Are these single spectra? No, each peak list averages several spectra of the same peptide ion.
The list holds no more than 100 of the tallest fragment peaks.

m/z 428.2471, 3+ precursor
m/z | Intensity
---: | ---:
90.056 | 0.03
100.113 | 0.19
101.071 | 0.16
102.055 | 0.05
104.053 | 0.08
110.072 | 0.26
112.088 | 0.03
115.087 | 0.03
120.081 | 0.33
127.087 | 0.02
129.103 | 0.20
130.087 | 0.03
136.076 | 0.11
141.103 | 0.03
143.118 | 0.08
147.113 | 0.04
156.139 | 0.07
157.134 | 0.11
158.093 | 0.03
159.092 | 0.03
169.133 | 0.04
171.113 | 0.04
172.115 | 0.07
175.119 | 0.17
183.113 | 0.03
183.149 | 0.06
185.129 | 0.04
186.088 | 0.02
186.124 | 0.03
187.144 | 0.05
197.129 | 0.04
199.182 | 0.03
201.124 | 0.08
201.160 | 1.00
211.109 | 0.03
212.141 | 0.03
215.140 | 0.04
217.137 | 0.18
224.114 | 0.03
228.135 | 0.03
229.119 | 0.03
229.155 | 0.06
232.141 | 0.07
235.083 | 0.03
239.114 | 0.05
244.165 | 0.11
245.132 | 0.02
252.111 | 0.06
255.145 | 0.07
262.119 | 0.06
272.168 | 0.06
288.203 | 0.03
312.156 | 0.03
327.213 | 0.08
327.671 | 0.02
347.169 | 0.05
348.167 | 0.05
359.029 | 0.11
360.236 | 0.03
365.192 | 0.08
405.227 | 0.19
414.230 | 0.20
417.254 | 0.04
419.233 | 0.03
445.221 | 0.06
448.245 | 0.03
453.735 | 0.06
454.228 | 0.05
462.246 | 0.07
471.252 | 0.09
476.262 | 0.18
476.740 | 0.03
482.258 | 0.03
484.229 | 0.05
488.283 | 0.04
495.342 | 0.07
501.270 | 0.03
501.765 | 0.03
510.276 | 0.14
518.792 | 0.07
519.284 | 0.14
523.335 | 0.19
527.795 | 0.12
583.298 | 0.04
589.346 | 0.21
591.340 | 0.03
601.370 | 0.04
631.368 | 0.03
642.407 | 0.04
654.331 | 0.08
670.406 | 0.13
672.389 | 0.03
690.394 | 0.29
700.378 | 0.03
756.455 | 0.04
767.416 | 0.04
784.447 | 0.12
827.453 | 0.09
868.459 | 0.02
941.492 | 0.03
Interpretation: TI(+14.02)LNHTLGFPR
Confidence in the match: favoured, 80%
Other possibilities: TI(+14.02)INHTLGFPR (outside chance, 15%)
Annotation for the leading candidate: 110.072 imm. H | 112.088 imm. R-NH3 | 120.081 imm. F | 143.118 int LG-CO | 158.093 y1-NH3 | 171.113 int LG | 175.119 y1 | 187.144 int TL-CO | 197.129 int TL-H2O | 201.160 a2 | 215.140 int TL | 217.137 int FP-CO | 224.114 int NH-CO | 228.135 int LN | 229.155 b2 | 239.114 int HT | 245.132 int FP | 252.111 int NH | 255.145 y2-NH3 | 272.168 y2 | 365.192 int LNH | 405.227 y7-H2O^2 | 414.230 y7^2 | 419.233 int TLGF | 462.246 y8-H2O^2 | 471.252 y8^2 | 476.262 y4 | 518.792 y9-H2O^2 | 519.284 y9-NH3^2 | 527.795 y9^2 | 589.346 y5 | 591.340 y10^2 | 672.389 y6-H2O | 690.394 y6 | 827.453 y7 | 941.492 y8

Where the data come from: Species of origin: Escherichia coli. Fragmentation: HCD.